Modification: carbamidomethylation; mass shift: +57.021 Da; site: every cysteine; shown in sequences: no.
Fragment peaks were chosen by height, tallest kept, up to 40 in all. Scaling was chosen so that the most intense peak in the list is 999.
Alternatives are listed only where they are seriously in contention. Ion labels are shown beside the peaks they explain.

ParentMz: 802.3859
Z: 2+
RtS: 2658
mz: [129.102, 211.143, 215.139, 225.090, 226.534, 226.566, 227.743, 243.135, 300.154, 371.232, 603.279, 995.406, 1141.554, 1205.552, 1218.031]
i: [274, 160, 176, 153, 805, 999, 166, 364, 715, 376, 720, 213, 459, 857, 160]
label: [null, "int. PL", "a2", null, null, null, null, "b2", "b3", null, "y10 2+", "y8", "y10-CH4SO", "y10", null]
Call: LEGVPLGM(+15.99)EEETQR [good]
PTMs: oxidation on M8; Calculated monoisotopic mass: 1602.7559 Da; Error: +0.8 ppm; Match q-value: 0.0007

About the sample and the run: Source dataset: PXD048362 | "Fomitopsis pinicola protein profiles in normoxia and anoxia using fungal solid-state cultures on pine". Sample origin: Fomitopsis pinicola. The sample was digested using trypsin. The instrument in this experiment was Orbitrap Exploris 480.